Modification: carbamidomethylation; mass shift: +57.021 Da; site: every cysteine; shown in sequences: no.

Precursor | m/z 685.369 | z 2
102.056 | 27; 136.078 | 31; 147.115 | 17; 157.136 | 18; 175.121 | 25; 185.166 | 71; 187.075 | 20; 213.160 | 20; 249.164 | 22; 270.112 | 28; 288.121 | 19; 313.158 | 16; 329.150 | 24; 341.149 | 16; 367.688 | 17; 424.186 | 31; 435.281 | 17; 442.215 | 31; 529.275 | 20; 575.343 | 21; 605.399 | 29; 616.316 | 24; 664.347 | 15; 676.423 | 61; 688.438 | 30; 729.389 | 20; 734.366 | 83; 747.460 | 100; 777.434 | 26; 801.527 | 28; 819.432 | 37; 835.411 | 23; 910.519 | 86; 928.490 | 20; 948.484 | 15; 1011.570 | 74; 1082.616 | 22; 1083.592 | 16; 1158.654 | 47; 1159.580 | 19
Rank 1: EGTATYAAAVLFR
Est. probability: 99%
Theoretical neutral mass: 1368.7038 Da
Explained intensity: 49%
Protein: Junction plakoglobin (JUP, P14923)
Residues: 639-651
Protein's organism: Homo sapiens
Precursor neutral mass: 1368.723 Da
What each peak is:
102.056 | 27 a(1); 136.078 | 31 imm Y; 147.115 | 17 unknown; 157.136 | 18 unknown; 175.121 | 25 y(1); 185.166 | 71 VL-CO internal; 187.075 | 20 b(2); 213.160 | 20 VL internal; 249.164 | 22 unknown; 270.112 | 28 b(3)-H2O; 288.121 | 19 b(3); 313.158 | 16 unknown; 329.150 | 24 unknown; 341.149 | 16 b(4)-H2O; 367.688 | 17 unknown; 424.186 | 31 unknown; 435.281 | 17 y(3); 442.215 | 31 unknown; 529.275 | 20 unknown; 575.343 | 21 unknown; 605.399 | 29 unknown; 616.316 | 24 unknown; 664.347 | 15 unknown; 676.423 | 61 y(6); 688.438 | 30 unknown; 729.389 | 20 unknown; 734.366 | 83 unknown; 747.460 | 100 y(7); 777.434 | 26 unknown; 801.527 | 28 unknown; 819.432 | 37 unknown; 835.411 | 23 unknown; 910.519 | 86 y(8); 928.490 | 20 unknown; 948.484 | 15 unknown; 1011.570 | 74 y(9); 1082.616 | 22 y(10); 1083.592 | 16 unknown; 1158.654 | 47 unknown; 1159.580 | 19 unknown

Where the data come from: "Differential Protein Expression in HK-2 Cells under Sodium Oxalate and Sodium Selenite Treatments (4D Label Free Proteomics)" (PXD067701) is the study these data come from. Source organism: Homo sapiens. The sample: strain: HK-2; material: cells. Protein cleavage by trypsin. Acquisition: HCD on Q Exactive.